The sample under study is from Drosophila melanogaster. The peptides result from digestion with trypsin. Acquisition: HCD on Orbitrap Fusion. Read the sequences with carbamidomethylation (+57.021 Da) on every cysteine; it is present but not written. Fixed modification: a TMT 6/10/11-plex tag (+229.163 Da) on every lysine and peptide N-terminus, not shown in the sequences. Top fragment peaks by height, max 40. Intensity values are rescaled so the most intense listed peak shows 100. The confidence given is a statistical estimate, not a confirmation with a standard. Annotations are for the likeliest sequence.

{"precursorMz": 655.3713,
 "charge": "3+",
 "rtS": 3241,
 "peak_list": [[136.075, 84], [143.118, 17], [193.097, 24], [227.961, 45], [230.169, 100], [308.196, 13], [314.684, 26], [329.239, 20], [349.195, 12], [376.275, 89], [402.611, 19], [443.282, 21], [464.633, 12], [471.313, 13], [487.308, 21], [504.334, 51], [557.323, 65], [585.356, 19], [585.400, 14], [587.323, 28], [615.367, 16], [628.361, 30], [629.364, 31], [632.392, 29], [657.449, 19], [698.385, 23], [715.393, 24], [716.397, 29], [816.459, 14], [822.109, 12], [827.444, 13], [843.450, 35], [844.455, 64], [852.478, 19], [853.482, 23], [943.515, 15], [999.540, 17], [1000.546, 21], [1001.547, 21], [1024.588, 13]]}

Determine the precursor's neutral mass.
Neutral mass: 1963.092 Da; formula: (m/z − 1.00728) × 3.

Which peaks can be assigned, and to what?
136.075 [Y immonium] | 230.169 [intact tag] | 329.239 [b1+] | 376.275 [y1+] | 443.282 [b2+] | 487.308 [y2-NH3+] | 504.334 [y2+] | 557.323 [b3+] | 615.367 [y3-NH3+] | 628.361 [b4+] | 632.392 [y3+] | 715.393 [b5+] | 843.450 [b6+] | 852.478 [y5+] | 999.540 [b8+] | 1000.546 [b8+ isotope] | 1001.547 [b8+ 2nd isotope]

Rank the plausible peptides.
VNNASQVGLGYQQK
Confidence in the match: very high, 99%

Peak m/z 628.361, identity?
Peak at m/z 628.361, assigned b4+: the first 4 residues (VNNA), charge 1+.

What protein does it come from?
Voltage-dependent anion-selective channel (porin, Q94920), residues 236 to 249.

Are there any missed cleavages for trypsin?
There are none.

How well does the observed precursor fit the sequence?
Against the calculated m/z of 655.3704, the error is +1.4 ppm.